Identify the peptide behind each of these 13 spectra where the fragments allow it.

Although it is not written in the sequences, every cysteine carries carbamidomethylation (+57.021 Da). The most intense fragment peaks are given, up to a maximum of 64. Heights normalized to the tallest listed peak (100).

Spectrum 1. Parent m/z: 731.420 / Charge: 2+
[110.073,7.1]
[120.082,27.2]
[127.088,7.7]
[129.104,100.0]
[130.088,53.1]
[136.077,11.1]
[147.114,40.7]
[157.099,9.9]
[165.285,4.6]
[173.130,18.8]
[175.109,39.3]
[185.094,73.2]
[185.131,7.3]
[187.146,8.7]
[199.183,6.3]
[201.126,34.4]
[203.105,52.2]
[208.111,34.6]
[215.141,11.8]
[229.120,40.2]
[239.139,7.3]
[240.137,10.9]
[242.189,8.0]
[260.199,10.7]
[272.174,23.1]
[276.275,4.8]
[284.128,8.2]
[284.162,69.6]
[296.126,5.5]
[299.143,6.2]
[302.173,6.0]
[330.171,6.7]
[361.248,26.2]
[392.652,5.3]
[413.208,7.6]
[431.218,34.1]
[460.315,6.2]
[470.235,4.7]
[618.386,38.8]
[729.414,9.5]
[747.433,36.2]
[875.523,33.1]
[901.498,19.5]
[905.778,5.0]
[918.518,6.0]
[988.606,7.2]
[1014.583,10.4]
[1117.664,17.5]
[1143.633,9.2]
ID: [+42.0106]-TTVEIKEGTVTLK with an M+1 precursor
Assignment confidence: fair
Lower-ranked matches: TTVEIK[+42.0106]EGTVTLK with an M+1 precursor (speculative)
Labelled peaks (first sequence):
- y(1)-H2O, 129.104
- y(1)-NH3, 130.088
- y(1), 147.114
- y(2)-H2O, 242.189
- y(2), 260.199
- internal-TVT-H2O, 284.162
- internal-TVT, 302.173
- internal-TVE, 330.171
- y(3), 361.248
- y(4), 460.315
- y(6), 618.386
- y(7)-H2O, 729.414
- y(7), 747.433
- y(8), 875.523
- y(9), 988.606
- y(10), 1117.664

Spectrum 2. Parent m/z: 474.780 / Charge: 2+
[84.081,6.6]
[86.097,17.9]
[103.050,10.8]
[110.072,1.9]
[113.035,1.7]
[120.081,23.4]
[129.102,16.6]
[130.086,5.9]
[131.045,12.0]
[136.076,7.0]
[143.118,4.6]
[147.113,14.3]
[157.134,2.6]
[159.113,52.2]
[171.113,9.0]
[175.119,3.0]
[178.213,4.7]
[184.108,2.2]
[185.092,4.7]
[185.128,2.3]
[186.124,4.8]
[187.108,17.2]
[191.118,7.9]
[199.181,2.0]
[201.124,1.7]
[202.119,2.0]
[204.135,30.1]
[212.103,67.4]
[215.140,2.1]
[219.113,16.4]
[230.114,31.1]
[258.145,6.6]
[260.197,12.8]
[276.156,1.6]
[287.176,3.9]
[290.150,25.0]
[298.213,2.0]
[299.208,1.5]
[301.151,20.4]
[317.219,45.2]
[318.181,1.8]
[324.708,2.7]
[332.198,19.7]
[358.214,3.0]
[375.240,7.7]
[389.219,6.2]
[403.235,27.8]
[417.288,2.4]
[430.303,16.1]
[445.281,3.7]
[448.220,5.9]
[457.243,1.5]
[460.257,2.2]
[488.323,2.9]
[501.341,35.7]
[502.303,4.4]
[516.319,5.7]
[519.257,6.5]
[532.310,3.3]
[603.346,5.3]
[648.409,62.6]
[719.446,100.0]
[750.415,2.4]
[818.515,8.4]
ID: [+42.0106]-SVAFAIIGK with an M+1 precursor
Assignment confidence: good
Chemical formula: C45H74N10O12
Matched intensity: 64%
Order not shown by the fragments: none
Labelled peaks:
- imm. K-NH3, 84.081
- imm. L/I, 86.097
- imm. F, 120.081
- y(1)-H2O, 129.102
- y(1)-NH3, 130.086
- internal-VA-CO, 143.118
- y(1), 147.113
- internal-AI-CO, 157.134
- internal-VA, 171.113
- internal-AI, 185.128
- y(2)-H2O, 186.124
- y(2)-NH3, 187.108
- internal-AF-CO, 191.118
- a(2), 201.124
- y(2), 204.135
- internal-AF, 219.113
- internal-AFA, 290.150
- internal-AII, 298.213
- y(3)-H2O, 299.208
- y(3), 317.219
- internal-VAF, 318.181
- y(6)++, 324.708
- internal-FAI, 332.198
- internal-VAFA, 389.219
- internal-AFAI, 403.235
- y(4), 430.303
- internal-FAII, 445.281
- y(5), 501.341
- y(6), 648.409
- y(7), 719.446
- y(8), 818.515

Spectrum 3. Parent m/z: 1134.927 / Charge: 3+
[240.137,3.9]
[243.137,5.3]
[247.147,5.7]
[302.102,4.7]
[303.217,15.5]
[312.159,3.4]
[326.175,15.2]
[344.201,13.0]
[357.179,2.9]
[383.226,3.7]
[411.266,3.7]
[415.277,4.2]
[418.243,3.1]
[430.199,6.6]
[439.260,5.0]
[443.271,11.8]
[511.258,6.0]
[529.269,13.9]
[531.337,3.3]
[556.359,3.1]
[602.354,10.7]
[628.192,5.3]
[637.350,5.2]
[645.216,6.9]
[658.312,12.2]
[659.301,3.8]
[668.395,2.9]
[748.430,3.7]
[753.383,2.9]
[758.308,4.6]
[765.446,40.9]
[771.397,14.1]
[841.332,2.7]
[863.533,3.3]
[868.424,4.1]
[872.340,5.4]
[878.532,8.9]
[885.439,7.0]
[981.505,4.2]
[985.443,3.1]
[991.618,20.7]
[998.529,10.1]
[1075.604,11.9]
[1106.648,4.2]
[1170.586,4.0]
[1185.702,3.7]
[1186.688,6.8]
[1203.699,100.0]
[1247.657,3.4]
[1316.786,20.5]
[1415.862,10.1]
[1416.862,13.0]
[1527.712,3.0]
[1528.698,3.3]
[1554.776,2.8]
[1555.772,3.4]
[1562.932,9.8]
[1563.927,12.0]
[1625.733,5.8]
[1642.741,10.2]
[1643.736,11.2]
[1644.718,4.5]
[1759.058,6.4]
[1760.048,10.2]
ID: no confident match

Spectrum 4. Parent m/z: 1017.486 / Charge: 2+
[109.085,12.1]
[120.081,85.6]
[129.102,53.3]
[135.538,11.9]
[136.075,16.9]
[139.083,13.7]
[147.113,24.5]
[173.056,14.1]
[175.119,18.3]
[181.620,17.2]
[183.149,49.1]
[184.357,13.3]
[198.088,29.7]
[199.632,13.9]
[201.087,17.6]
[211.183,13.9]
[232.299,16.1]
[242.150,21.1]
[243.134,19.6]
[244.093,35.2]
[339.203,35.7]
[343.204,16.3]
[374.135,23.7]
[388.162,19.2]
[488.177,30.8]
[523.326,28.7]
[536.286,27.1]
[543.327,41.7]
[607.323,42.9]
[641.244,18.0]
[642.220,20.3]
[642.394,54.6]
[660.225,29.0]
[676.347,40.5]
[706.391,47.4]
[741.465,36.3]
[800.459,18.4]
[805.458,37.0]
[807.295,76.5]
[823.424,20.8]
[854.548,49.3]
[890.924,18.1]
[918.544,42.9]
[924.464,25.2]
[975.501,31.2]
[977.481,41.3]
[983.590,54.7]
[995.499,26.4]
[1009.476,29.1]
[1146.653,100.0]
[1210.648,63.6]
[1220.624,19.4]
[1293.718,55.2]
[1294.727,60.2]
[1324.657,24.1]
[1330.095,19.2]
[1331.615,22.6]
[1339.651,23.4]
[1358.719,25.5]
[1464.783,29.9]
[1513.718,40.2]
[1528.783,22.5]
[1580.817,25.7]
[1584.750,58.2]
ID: QDFDGNFYELVVATIM[+15.9949]R
Assignment confidence: firm
Chemical formula: C91H136N22O29S
Matched intensity: 52%
Order not shown by the fragments: Q1-D2, F3-D4, G5-F7, Y8-E9, T14-M16
Labelled peaks:
- imm. F, 120.081
- imm. Y, 136.075
- y(1), 175.119
- b(2), 244.093
- b(3)-NH3, 374.135
- b(4)-H2O, 488.177
- y(4), 536.286
- y(5)-CH4SO, 543.327
- y(5), 607.323
- y(6)-CH4SO, 642.394
- b(6)-NH3, 660.225
- y(6), 706.391
- y(7)-CH4SO, 741.465
- y(7), 805.458
- b(7)-NH3, 807.295
- y(8)-CH4SO, 854.548
- y(8), 918.544
- y(9)-CH4SO, 983.590
- y(10)-CH4SO, 1146.653
- y(10), 1210.648
- y(11)-CH4SO, 1293.718
- y(11)-CH4SO 13C, 1294.727
- y(13)-CH4SO, 1464.783
- y(13), 1528.783

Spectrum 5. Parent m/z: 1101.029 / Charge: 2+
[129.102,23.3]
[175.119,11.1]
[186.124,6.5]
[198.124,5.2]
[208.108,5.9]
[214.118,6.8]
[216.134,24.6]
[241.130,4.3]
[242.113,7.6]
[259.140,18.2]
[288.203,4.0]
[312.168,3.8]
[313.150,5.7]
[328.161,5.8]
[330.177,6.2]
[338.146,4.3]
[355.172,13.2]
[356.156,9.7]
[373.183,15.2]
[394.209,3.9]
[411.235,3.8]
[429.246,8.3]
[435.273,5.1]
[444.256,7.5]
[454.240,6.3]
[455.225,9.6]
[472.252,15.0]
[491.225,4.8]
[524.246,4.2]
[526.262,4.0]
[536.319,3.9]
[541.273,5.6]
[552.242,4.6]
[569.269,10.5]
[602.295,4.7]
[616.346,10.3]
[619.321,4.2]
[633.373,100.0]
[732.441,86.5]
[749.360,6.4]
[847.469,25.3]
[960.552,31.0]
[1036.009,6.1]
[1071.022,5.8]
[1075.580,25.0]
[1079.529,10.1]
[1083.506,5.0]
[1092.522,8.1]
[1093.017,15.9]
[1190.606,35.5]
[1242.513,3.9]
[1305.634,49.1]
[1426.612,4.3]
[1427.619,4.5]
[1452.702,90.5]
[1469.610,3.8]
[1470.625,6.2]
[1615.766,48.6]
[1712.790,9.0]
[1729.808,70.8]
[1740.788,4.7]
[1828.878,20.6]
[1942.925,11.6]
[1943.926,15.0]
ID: [+42.0106]-SKN[+0.9840]VNYFDDDIDVPTFLR
Assignment confidence: firm
Chemical formula: C99H145N23O34
Matched intensity: 68%
Order not shown by the fragments: S1-N3
Labelled peaks:
- y(1), 175.119
- internal-VN-CO, 186.124
- internal-VN, 214.118
- y(2), 288.203
- y(3), 435.273
- internal-VNYF, 524.246
- y(4), 536.319
- y(5)-NH3, 616.346
- y(5), 633.373
- y(6), 732.441
- y(7), 847.469
- y(8), 960.552
- y(9), 1075.580
- precursor-NH3++, 1092.522
- precursor-NH3++ 13C, 1093.017
- y(10), 1190.606
- y(11), 1305.634
- y(12), 1452.702
- b(12), 1469.610
- b(12) 13C, 1470.625
- y(13), 1615.766
- y(14)-NH3, 1712.790
- y(14), 1729.808
- y(15), 1828.878

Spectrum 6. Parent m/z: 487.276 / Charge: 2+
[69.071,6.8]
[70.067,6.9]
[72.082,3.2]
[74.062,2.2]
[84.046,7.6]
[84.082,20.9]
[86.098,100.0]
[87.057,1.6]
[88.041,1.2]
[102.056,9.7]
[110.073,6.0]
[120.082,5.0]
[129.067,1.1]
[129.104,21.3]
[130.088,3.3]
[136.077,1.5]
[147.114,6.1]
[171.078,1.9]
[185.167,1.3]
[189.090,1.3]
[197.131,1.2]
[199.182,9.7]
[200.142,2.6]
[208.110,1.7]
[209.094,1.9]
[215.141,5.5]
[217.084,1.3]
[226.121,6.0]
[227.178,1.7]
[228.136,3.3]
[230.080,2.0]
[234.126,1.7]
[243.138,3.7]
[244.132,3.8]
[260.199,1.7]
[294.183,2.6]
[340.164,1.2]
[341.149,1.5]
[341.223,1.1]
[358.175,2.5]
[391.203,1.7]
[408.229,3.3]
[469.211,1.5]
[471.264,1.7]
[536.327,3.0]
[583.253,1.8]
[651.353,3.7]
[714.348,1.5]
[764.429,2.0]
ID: KN[+0.9840]NNIEIK
Assignment confidence: tentative
Lower-ranked matches: KNN[+0.9840]NIEIK (tentative)
Labelled peaks (first sequence):
- imm. E-H2O, 84.046
- imm. K-NH3, 84.082
- imm. L/I, 86.098
- imm. N, 87.057
- imm. E, 102.056
- y(1)-H2O, 129.104
- y(1)-NH3, 130.088
- y(1), 147.114
- internal-NI-CO, 200.142
- internal-IE-CO, 215.141
- b(2)-H2O, 226.121
- internal-NI, 228.136
- internal-N[+0.9840]N, 230.080
- internal-IE, 243.138
- b(2), 244.132
- y(2), 260.199
- b(3)-H2O, 340.164
- b(3)-NH3, 341.149
- b(3), 358.175
- b(6), 714.348

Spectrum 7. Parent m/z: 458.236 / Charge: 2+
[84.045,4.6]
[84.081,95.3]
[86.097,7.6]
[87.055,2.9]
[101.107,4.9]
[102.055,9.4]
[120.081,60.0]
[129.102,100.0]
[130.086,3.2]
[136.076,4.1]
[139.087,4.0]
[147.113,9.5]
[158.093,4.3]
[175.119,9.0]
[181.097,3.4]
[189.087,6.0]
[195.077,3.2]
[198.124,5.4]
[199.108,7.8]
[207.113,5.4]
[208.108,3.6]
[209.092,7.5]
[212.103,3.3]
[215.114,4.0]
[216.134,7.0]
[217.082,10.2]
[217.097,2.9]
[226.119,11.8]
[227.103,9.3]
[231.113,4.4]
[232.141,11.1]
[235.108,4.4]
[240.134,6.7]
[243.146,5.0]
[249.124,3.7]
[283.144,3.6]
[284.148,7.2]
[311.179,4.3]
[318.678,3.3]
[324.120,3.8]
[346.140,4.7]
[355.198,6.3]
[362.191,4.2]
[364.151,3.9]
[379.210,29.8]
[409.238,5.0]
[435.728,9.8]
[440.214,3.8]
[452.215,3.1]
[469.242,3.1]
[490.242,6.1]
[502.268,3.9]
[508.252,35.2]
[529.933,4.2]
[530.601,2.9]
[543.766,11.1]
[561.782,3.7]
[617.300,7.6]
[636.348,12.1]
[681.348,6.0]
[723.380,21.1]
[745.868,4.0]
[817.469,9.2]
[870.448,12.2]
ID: [+42.0106]-FSKEFGR with an M+3 precursor
Assignment confidence: firm
Chemical formula: C42H61N11O12
Matched intensity: 47%
Order not shown by the fragments: none
Labelled peaks:
- imm. E-H2O, 84.045
- imm. K-NH3, 84.081
- imm. K, 101.107
- imm. E, 102.055
- imm. F, 120.081
- y(1)-NH3, 158.093
- y(1), 175.119
- y(2)-NH3, 215.114
- y(2), 232.141
- a(2), 249.124
- y(5)++, 318.678
- y(6)++, 362.191
- y(3), 379.210
- y(4)-H2O, 490.242
- y(4), 508.252
- y(5), 636.348
- y(6), 723.380

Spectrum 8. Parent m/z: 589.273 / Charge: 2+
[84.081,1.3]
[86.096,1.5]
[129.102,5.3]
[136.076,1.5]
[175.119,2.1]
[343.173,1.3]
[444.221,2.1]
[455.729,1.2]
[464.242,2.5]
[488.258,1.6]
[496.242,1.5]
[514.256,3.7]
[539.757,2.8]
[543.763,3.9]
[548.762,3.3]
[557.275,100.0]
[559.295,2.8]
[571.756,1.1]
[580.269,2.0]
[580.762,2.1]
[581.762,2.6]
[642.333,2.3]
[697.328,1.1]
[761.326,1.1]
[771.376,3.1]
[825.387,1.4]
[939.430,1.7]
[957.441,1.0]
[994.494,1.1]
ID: none found

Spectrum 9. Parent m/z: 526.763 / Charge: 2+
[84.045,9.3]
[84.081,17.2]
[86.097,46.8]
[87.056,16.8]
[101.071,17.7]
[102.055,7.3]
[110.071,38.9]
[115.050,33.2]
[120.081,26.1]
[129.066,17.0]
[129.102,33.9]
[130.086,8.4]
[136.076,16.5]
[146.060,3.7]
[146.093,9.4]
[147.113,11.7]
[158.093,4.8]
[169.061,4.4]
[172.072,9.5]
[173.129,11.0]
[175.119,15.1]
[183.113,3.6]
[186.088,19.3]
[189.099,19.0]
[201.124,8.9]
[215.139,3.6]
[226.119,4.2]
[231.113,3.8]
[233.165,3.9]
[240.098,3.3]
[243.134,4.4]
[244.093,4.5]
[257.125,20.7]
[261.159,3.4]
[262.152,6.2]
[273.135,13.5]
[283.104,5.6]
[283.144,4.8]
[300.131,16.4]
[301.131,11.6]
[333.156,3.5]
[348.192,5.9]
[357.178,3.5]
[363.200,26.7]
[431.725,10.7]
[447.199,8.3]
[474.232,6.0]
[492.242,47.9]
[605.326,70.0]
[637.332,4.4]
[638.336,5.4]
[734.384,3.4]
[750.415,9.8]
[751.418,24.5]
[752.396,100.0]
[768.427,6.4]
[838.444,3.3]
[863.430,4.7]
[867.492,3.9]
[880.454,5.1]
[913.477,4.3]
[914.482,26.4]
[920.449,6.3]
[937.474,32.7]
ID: [+42.0106]-AGQFLETSR with an M+2 precursor
Assignment confidence: good
Chemical formula: C45H71N13O16
Matched intensity: 51%
Order not shown by the fragments: none
Labelled peaks:
- imm. E-H2O, 84.045
- imm. L/I, 86.097
- imm. Q, 101.071
- imm. E, 102.055
- imm. F, 120.081
- y(1)-NH3, 158.093
- y(1), 175.119
- internal-GQ, 186.088
- internal-LE-CO, 215.139
- internal-FL-CO, 233.165
- internal-LE, 243.134
- internal-FL, 261.159
- y(2), 262.152
- internal-GQF, 333.156
- y(3), 363.200
- y(7)-H2O++, 431.725
- y(4)-H2O, 474.232
- y(4), 492.242
- y(5), 605.326
- y(6)-H2O, 734.384
- y(6), 752.396
- y(7)-NH3, 863.430
- y(7), 880.454
- y(8)-NH3, 920.449
- y(8), 937.474

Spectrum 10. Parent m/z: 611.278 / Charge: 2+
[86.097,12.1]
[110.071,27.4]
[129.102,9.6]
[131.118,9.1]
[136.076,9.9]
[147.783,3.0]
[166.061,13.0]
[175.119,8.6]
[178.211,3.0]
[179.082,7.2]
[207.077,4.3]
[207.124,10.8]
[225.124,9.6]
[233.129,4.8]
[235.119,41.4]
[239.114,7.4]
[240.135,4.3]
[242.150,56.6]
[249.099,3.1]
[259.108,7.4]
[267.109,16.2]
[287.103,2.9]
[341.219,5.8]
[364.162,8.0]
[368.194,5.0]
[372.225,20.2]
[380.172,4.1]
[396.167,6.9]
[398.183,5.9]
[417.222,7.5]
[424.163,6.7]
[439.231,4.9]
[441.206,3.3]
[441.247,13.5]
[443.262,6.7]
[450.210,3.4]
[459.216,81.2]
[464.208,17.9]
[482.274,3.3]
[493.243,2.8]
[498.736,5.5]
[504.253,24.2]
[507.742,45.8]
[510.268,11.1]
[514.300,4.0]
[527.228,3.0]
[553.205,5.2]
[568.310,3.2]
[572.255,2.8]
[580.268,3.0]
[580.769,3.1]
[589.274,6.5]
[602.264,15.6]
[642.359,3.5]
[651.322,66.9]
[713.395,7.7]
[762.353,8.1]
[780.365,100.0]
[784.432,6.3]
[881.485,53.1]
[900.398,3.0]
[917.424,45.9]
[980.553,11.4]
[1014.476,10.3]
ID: [+42.0106]-YPHEFSGGQR with an M+2 precursor
Assignment confidence: good
Chemical formula: C54H74N16O17
Matched intensity: 58%
Order not shown by the fragments: G7-Q9
Labelled peaks:
- imm. H, 110.071
- imm. Y, 136.076
- y(1), 175.119
- internal-PH-CO, 207.124
- internal-PH, 235.119
- internal-HE-CO, 239.114
- internal-HE-H2O, 249.099
- internal-HE, 267.109
- internal-PHE, 364.162
- y(4), 417.222
- y(8)-H2O++, 450.210
- y(8)++, 459.216
- y(9)-H2O++, 498.736
- y(5), 504.253
- y(9)++, 507.742
- y(6), 651.322
- y(7)-H2O, 762.353
- y(7), 780.365
- y(8)-NH3, 900.398
- y(8), 917.424
- y(9), 1014.476

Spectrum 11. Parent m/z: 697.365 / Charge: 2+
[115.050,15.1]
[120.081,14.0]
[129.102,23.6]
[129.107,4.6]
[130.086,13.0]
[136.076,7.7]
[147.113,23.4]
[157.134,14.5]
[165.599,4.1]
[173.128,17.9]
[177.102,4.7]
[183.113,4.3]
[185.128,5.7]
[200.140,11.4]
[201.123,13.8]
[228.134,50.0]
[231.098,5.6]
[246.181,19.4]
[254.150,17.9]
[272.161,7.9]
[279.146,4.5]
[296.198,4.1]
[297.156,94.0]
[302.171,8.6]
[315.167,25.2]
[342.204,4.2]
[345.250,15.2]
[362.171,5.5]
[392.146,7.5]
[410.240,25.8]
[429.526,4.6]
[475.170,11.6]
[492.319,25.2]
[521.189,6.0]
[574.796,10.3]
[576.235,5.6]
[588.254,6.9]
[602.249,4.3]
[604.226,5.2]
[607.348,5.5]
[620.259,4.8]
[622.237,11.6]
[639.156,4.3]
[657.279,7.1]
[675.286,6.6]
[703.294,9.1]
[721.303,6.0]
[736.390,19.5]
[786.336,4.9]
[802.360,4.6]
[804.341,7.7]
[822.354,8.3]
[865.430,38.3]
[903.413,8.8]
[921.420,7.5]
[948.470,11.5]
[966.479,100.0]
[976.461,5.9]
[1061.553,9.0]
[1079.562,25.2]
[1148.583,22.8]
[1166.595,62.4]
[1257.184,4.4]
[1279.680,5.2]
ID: [+42.0106]-AISLTEEDFVVK with an M+1 precursor
Assignment confidence: good
Chemical formula: C63H101N13O22
Matched intensity: 55%
Order not shown by the fragments: none
Labelled peaks:
- imm. F, 120.081
- y(1)-H2O, 129.102
- y(1)-NH3, 130.086
- y(1), 147.113
- internal-IS-CO, 173.128
- internal-IS-H2O, 183.113
- internal-IS, 201.123
- internal-TE, 231.098
- y(2), 246.181
- internal-SLT, 302.171
- y(3), 345.250
- internal-DFV, 362.171
- internal-EDF, 392.146
- internal-TEED, 475.170
- y(4), 492.319
- internal-EEDF, 521.189
- y(10)-H2O++, 574.796
- y(5), 607.348
- y(6), 736.390
- y(7), 865.430
- y(8)-H2O, 948.470
- y(8), 966.479
- y(9)-H2O, 1061.553
- y(9), 1079.562
- y(10)-H2O, 1148.583
- y(10), 1166.595
- y(11), 1279.680

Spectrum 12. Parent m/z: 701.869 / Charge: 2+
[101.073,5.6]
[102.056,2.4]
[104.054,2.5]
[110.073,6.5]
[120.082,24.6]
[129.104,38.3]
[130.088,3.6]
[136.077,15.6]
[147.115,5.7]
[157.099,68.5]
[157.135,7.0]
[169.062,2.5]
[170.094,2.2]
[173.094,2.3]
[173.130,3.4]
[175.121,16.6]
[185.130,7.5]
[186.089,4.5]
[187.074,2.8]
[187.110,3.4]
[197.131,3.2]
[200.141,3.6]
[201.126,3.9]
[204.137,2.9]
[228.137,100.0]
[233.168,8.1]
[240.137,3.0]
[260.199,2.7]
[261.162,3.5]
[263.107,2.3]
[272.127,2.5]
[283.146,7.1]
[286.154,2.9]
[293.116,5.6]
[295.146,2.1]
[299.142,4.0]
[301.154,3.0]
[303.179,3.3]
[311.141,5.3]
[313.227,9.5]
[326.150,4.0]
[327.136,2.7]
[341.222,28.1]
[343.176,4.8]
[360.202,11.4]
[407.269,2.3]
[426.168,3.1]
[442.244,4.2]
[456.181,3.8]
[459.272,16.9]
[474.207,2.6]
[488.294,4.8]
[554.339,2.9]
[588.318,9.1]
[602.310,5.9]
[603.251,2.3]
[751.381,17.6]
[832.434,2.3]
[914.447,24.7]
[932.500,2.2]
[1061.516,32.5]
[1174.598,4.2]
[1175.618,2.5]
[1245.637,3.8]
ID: [+42.0106]-LAIFYYEVGQR with an M+2 precursor
Assignment confidence: firm
Chemical formula: C67H97N15O18
Matched intensity: 35%
Order not shown by the fragments: none
Labelled peaks:
- imm. Q, 101.073
- imm. E, 102.056
- imm. F, 120.082
- imm. Y, 136.077
- y(1), 175.121
- y(2)-NH3, 286.154
- y(2), 303.179
- y(3)-NH3, 343.176
- y(3), 360.202
- y(4)-NH3, 442.244
- internal-YYE, 456.181
- y(4), 459.272
- internal-FYY, 474.207
- y(5), 588.318
- internal-FYYE, 603.251
- y(6), 751.381
- y(7), 914.447
- y(8), 1061.516
- y(9), 1174.598
- y(9) 13C, 1175.618
- y(10), 1245.637

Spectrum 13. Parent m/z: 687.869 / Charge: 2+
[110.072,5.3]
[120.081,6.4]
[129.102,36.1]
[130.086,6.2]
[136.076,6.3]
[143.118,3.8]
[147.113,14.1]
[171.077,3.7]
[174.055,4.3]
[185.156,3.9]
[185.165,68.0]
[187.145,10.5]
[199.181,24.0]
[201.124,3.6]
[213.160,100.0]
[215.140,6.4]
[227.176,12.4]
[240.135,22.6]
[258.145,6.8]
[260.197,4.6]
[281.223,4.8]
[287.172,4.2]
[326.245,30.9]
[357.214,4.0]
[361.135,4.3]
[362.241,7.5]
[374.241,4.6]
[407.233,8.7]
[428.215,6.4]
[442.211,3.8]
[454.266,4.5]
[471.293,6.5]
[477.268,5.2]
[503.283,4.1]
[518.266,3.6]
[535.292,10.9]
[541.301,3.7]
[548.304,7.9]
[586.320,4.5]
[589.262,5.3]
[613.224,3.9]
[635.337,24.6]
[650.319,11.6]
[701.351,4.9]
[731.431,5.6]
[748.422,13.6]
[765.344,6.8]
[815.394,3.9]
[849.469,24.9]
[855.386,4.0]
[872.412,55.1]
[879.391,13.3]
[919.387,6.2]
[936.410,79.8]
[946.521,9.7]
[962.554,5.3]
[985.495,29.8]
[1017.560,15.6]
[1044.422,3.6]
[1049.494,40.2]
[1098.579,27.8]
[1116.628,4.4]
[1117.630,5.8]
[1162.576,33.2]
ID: VILLGNDDQM[+15.9949]IK
Assignment confidence: firm
Chemical formula: C59H103N15O20S
Matched intensity: 70%
Order not shown by the fragments: V1-I2
Labelled peaks:
- y(1)-H2O, 129.102
- y(1)-NH3, 130.086
- y(1), 147.113
- a(2), 185.165
- internal-IL-CO, 199.181
- b(2), 213.160
- internal-IL, 227.176
- y(2), 260.197
- b(3), 326.245
- y(3), 407.233
- y(4)-CH4SO, 471.293
- y(4)-NH3, 518.266
- y(4), 535.292
- y(5)-CH4SO, 586.320
- y(5), 650.319
- y(6)-CH4SO, 701.351
- y(6), 765.344
- y(7)-CH4SO, 815.394
- y(8)-CH4SO, 872.412
- y(7), 879.391
- y(8)-NH3, 919.387
- y(8), 936.410
- y(9)-CH4SO, 985.495
- y(9), 1049.494
- y(10)-CH4SO, 1098.579
- y(10), 1162.576

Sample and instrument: The sample originates from Borreliella burgdorferi. Proteome resource for common Borrelia burgdorferi isolates, built from total proteome, secretome and membrane proteome datasets of laboratory and infective isolates grown under different conditions. These runs cover B31 in stationary phase, surface-biotinylated membrane proteome of B31-5A4, and a high pH fractionated total proteome of B31-5A4.